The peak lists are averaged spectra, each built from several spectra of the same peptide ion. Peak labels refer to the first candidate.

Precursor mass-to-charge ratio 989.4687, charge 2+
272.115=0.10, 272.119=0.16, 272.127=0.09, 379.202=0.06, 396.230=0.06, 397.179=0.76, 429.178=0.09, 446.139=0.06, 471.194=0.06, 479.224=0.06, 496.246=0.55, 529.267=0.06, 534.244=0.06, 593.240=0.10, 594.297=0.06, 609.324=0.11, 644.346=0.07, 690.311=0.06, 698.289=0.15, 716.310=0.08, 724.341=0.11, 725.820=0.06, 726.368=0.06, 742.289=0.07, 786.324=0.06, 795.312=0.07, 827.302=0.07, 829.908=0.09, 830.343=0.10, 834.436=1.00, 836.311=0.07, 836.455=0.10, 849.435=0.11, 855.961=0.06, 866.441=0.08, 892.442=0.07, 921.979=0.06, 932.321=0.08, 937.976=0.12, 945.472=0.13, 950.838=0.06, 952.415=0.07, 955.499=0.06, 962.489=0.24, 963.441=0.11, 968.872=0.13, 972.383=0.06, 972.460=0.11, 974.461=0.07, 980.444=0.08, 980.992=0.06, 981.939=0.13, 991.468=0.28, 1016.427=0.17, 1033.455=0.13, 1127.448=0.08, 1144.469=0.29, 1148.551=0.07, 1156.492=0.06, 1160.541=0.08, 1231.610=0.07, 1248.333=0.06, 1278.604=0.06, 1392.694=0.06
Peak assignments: [(397.179, "y4"), (496.246, "y5 +V"), (609.324, "y6 +I"), (834.436, "y8 +PQ"), (962.489, "y9 +Q"), (1148.551, "y10 +W"), (272.127, "b3 +DVG"), (716.310, "b7"), (830.343, "b8 +N"), (1016.427, "b9 +W"), (1144.469, "b10 +Q"), (945.472, "y9-NH3"), (698.289, "b7-H2O"), (1127.448, "b10-NH3"), (980.444, "precursor-H2O++"), (429.178, "int NWQ")]
Proposed peptide: DVGLDSENWQPQIVPSGH (confidence 90%)
Mods: none
Chemical formula: C86H128N24O30
Calculated mass: 1976.9228 Da
Explained intensity: 50%
Cleavages seen: 8 of 17
Order taken from the database: D1-G3, L4-E7, P11-Q12, P15-H18

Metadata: Organism of origin: Zea mays. The technique used to fragment the peptides was CID.